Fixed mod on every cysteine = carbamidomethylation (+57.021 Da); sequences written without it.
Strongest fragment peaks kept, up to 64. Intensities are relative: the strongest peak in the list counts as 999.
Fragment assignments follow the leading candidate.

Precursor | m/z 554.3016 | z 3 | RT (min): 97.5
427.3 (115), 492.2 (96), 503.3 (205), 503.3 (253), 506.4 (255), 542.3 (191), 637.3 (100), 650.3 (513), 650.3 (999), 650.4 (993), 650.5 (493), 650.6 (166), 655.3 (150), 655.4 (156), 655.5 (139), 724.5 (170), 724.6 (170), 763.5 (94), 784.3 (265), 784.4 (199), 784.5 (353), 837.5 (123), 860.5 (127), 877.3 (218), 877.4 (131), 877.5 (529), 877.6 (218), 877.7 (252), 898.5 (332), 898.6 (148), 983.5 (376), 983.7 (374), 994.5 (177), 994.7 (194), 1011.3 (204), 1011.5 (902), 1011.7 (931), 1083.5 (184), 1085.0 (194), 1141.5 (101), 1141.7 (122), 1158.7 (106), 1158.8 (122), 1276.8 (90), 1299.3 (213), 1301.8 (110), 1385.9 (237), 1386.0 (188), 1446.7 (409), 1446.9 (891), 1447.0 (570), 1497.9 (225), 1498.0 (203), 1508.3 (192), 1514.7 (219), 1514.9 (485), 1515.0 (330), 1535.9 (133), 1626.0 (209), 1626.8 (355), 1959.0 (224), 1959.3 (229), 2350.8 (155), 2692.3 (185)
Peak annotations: y4 at 503.3 | y5 +F at 650.3 | y6 +L at 763.5 | y7 +N at 877.5 | b4 at 427.3 | b5 +D at 542.3 | b6 +L at 655.4 | b7 +E at 784.5 | b8 +N at 898.5 | b9 +L at 1011.7 | b9(2+) at 506.4 | b10 +F at 1158.8 | b12 +NL at 1385.9 | b13 +E at 1514.9 | y7-NH3 at 860.5 | b10-NH3 at 1141.7 | b13-NH3 at 1497.9
Top candidate: KNLADLENLFNLEK (very high, 99%)
Modifications: none; Molecular formula: C74H121N19O24; Calculated mass: 1659.8832 Da; Mass error: -0.1 ppm; Backbone bonds with an ion: 9 of 13; From protein: Branched-chain amino acid transport system / permease component family protein (TS59_0009, A0AAE2EIU1); Position in protein: 820-833; Residues the ladder does not order: K1-A4, N11-L12

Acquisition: Species listed for the study: Mycoplasmoides genitalium G37 and Mycoplasma mycoides subsp. capri str. GM12. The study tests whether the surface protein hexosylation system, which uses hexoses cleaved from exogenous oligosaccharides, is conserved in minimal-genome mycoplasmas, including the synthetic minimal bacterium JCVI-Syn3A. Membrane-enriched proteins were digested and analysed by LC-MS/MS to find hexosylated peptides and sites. Experimental condition: strain: JCVI-Syn3A; material: membrane-enriched cell fraction; genotype: synthetic minimal genome; medium: SP4 medium with 3 mg/mL maltose; time: stationary phase; extract: trypsin/Lys-C digest, C18 cleanup. Enzyme: trypsin. Recorded on LTQ Orbitrap Velos Pro. Expect fragment mass errors of up to 0.5 m/z.